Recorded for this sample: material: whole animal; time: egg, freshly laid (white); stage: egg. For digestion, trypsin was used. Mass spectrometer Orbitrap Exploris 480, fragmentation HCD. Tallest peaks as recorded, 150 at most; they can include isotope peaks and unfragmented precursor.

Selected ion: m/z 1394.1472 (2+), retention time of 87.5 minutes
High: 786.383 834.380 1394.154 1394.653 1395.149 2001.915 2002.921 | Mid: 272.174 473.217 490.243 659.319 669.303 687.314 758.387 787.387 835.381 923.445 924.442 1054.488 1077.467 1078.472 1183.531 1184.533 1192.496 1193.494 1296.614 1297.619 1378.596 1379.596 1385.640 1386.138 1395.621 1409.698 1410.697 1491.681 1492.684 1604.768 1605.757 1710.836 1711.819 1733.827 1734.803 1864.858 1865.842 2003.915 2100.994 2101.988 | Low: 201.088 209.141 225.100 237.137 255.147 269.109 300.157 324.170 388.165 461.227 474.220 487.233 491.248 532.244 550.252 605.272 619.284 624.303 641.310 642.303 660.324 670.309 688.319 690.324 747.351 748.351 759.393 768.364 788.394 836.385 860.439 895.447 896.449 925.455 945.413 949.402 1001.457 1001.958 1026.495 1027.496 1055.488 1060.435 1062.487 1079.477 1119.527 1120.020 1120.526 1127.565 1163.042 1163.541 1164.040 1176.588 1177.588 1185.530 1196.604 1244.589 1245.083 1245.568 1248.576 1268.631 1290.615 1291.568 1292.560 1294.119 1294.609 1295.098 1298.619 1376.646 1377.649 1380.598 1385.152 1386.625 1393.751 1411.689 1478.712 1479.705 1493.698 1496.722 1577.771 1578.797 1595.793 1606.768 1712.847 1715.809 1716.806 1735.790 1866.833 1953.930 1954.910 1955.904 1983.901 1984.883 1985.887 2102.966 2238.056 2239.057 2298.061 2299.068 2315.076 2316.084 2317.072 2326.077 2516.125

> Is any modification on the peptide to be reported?
Yes, list dioxidation on W22.

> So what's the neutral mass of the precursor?
Subtract 1.00728 from the m/z and multiply the result by 2: 2786.280 Da.

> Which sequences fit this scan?
AEVYSHVHMELISVDQDSGAEW(diox)PR
Certainty: very likely

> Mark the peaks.
201.088 -> b2 | 209.141 -> int HV-CO | 225.100 -> int SH | 237.137 -> int HV | 255.147 -> y2-NH3 | 269.109 -> int HM | 272.174 -> y2 | 300.157 -> b3 | 324.170 -> int SHV | 388.165 -> int YSH | 461.227 -> int SHVH | 473.217 -> y3-NH3 | 474.220 -> y3-NH3 M+1 | 487.233 -> int VYSH | 490.243 -> y3 | 491.248 -> y3 M+1 | 532.244 -> b5-H2O | 550.252 -> b5 | 619.284 -> y4 | 659.319 -> a6 | 660.324 -> a6 M+1 | 669.303 -> b6-H2O | 670.309 -> b6-H2O M+1 | 687.314 -> b6 | 688.319 -> b6 M+1 | 690.324 -> y5 | 747.351 -> y6 | 748.351 -> y6 M+1 | 758.387 -> a7 | 759.393 -> a7 M+1 | 768.364 -> b7-H2O | 786.383 -> b7 | 787.387 -> b7 M+1 | 788.394 -> b7 M+2 | 834.380 -> y7 | 835.381 -> y7 M+1 | 836.385 -> y7 M+2 | 895.447 -> a8 | 896.449 -> a8 M+1 | 923.445 -> b8 | 924.442 -> b8 M+1 | 949.402 -> y8 | 1001.457 -> y17^2+ | 1001.958 -> y17^2+ M+1 | 1026.495 -> a9 | 1027.496 -> a9 M+1 | 1054.488 -> b9 | 1055.488 -> b9 M+1 | 1060.435 -> y9-NH3 | 1077.467 -> y9 | 1078.472 -> y9 M+1 | 1079.477 -> y9 M+2 | 1119.527 -> y19^2+ | 1120.020 -> y19^2+ M+1 | 1120.526 -> y19^2+ M+2 | 1163.042 -> y20^2+ | 1163.541 -> y20^2+ M+1 | 1164.040 -> y20^2+ M+2 | 1183.531 -> b10 | 1184.533 -> b10 M+1 | 1185.530 -> b10 M+2 | 1192.496 -> y10 | 1193.494 -> y10 M+1 | 1244.589 -> y21^2+ | 1245.083 -> y21^2+ M+1 | 1291.568 -> y11 | 1294.119 -> y22^2+ | 1296.614 -> b11 | 1297.619 -> b11 M+1 | 1298.619 -> b11 M+2 | 1378.596 -> y12 | 1379.596 -> y12 M+1 | 1380.598 -> y12 M+2 | 1385.152 -> precursor-H2O^2+ | 1385.640 -> precursor-NH3^2+ | 1386.138 -> precursor-NH3^2+ M+1 | 1394.154 -> precursor^2+ | 1394.653 -> precursor^2+ M+1 | 1395.149 -> precursor^2+ M+2 | 1409.698 -> b12 | 1410.697 -> b12 M+1 | 1411.689 -> b12 M+2 | 1478.712 -> b13-H2O | 1479.705 -> b13-H2O M+1 | 1491.681 -> y13 | 1492.684 -> y13 M+1 | 1493.698 -> y13 M+2 | 1496.722 -> b13 | 1577.771 -> b14-H2O | 1595.793 -> b14 | 1604.768 -> y14 | 1605.757 -> y14 M+1 | 1606.768 -> y14 M+2 | 1710.836 -> b15 | 1715.809 -> y15-H2O | 1716.806 -> y15-H2O M+1 | 1733.827 -> y15 | 1864.858 -> y16 | 1953.930 -> b17 | 1983.901 -> y17-H2O | 1984.883 -> y17-NH3 | 1985.887 -> y17-NH3 M+1 | 2001.915 -> y17 | 2002.921 -> y17 M+1 | 2003.915 -> y17 M+2 | 2100.994 -> y18 | 2101.988 -> y18 M+1 | 2238.056 -> y19 | 2239.057 -> y19 M+1 | 2298.061 -> b21 | 2299.068 -> b21 M+1 | 2516.125 -> b22

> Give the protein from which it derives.
Vitellogenin (VG, Q27309), residues 288 to 311; number of other genes with the same peptide: 1.

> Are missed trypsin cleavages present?
The peptide contains none.

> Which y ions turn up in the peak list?
y2, y3, y4, y5, y6, y7, y8, y9, y10, y11, y12, y13, y14, y15, y16, y17, y18, y19, y20, y21 and y22.